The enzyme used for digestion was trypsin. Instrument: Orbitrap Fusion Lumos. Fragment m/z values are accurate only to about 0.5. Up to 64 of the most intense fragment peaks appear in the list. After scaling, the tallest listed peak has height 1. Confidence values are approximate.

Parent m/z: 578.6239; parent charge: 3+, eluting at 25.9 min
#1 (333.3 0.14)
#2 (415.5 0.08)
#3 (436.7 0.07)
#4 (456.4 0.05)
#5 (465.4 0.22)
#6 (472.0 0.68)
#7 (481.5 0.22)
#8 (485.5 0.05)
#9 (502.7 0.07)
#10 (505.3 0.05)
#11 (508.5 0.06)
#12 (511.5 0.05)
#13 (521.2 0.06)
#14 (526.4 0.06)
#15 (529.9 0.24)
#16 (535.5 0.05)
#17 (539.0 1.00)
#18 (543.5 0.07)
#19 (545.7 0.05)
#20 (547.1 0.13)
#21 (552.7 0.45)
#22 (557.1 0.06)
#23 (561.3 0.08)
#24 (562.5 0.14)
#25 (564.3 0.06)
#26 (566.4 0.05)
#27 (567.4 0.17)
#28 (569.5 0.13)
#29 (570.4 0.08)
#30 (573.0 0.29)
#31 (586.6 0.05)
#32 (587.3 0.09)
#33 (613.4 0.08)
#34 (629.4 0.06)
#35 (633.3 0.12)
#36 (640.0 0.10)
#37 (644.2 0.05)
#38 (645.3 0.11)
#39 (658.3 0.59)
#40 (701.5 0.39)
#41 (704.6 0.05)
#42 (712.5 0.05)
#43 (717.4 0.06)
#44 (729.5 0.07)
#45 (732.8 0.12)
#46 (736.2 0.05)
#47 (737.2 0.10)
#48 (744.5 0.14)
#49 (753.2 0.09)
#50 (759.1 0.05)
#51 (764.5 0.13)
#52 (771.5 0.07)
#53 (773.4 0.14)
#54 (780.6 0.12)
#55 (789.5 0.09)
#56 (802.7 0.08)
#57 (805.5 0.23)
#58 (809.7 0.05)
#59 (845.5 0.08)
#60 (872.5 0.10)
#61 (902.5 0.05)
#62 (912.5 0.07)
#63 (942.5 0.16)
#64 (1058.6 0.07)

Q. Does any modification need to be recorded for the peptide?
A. No modification to report.

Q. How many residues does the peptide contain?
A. 15 residues in total.

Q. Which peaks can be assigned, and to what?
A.
- 333.3: y3 +ASR
- 561.3: y5 +LD
- 805.5: y7 +PF
- 481.5: y8^2+ +R
- 539.0: y9^2+ +D
- 640.0: y11^2+ +SD
- 704.6: y12^2+ +E
- 732.8: y13^2+ +G
- 658.3: b6
- 773.4: b7 +D
- 465.4: b8^2+ +R
- 644.2: b11^2+ +PFL
- 701.5: b12^2+ +D
- 737.2: b13^2+ +A
- 780.6: b14^2+ +S
- 526.4: b5-17
- 587.3: b10^2+ or y10-18^2+
- 573.0: p-18^3+

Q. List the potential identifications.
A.
- LRGESDDRPFLDASR	0.99

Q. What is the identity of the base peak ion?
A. m/z 539.0 is y9^2+: the last 9 residues (DRPFLDASR), charge 2+.

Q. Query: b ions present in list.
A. b6, b7, b8, b11, b12, b13 and b14.

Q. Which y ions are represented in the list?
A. y3, y5, y7, y8, y9, y11, y12 and y13.

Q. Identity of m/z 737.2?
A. The ion b13^2+ accounts for m/z 737.2: the first 13 residues (LRGESDDRPFLDA), charge 2+.